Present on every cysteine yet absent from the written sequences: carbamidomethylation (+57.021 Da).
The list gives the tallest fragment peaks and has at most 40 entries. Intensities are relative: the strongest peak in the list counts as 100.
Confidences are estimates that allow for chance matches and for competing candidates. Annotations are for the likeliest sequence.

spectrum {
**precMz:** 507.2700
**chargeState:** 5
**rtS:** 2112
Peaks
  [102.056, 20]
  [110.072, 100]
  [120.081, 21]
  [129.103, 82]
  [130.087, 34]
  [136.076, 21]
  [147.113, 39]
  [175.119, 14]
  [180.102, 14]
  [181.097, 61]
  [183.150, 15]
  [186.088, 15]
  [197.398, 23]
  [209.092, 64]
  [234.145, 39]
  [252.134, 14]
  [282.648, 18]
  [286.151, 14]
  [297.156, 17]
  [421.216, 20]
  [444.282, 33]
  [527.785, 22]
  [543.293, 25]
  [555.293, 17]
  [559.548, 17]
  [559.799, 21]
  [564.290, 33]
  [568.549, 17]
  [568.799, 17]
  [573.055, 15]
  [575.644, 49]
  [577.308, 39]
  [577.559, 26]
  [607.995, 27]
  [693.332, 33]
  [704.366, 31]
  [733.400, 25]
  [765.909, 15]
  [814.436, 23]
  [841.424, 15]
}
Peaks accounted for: y1 (147.113) | y2 (234.145) | y4 (444.282) | y6 (704.366) | y7 (841.424) | y7(2+) (421.216) | y13(2+) (765.909) | y14(2+) (814.436) | y14(3+) (543.293) | y15(3+) (575.644) | y16(3+) (607.995) | y1-H2O (129.103) | y1-NH3 (130.087) | b2-H2O (209.092) | b5-H2O (564.290) | b5-H2O(2+) (282.648) | b6-H2O (693.332) | a1 (102.056) | internal RE (286.151) | internal PAQ (297.156) | internal PPPRE (577.308) | imm(H) (110.072)
Putative IDs:
  EPAQREPPPPREPPLHMEPISK | good
Modifications: none
Bond coverage: 9 of 21
Source protein: RE1-silencing transcription factor (REST, Q13127)
Residues: 791-812
Observed mass: 2531.314 Da
Order taken from the database: E1-E6, P10-L15, M17-E18, P19-I20

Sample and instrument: Sample origin: Homo sapiens. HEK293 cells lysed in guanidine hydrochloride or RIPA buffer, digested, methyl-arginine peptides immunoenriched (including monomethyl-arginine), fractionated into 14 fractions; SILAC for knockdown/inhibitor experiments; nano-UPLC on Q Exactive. Sample conditions: strain: HEK293; material: cells; fraction: 04. Digestion enzyme: trypsin. Fragmentation mode: HCD.